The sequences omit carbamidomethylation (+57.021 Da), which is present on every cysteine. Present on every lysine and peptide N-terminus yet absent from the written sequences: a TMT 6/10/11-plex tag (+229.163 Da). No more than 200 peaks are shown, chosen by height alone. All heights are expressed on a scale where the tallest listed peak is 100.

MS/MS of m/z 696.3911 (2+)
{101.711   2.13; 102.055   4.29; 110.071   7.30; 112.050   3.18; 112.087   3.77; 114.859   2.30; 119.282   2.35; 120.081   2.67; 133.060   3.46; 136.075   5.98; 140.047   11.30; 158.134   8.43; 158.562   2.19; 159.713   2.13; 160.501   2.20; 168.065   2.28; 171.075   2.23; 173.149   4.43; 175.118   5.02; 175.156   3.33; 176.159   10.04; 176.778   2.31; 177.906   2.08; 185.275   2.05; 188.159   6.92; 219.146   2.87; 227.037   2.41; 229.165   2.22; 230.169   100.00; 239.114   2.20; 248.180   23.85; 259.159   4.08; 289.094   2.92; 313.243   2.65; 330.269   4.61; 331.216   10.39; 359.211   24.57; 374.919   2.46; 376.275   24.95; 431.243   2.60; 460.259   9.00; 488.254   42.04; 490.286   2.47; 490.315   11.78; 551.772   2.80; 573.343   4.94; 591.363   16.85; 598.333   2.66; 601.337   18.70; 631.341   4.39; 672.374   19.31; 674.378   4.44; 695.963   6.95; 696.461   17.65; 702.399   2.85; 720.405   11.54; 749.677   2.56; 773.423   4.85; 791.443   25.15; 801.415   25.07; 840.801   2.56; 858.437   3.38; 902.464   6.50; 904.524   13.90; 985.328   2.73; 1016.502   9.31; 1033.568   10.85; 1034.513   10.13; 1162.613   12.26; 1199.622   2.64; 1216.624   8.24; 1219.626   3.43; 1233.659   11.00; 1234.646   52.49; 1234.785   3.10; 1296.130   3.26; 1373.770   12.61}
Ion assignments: 376.275 (y1) | 490.315 (y2) | 591.363 (y3) | 720.405 (y4) | 791.443 (y5) | 904.524 (y6) | 1033.568 (y7) | 359.211 (b1) | 488.254 (b2) | 601.337 (b3) | 672.374 (b4) | 801.415 (b5) | 902.464 (b6) | 1016.502 (b7) | 702.399 (y4-H2O) | 331.216 (a1) | 460.259 (a2) | 573.343 (a3) | 773.423 (a5) | 102.055 (E immonium) | 230.169 (tag ion)
Call: EEIAETNK
Est. probability: 99%
Theoretical neutral mass: 1390.7710 Da; Mass error: -2.4 ppm; From protein: Uncharacterized protein (NEMVEDRAFT_v1g247082, A7SSA0); Protein's organism: Nematostella vectensis

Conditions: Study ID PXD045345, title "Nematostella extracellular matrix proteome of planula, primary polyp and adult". Source organism: Nematostella vectensis. Experimental condition: material: decellularized mesoglea (extracellular matrix). The protease used was trypsin. The data come from Q Exactive.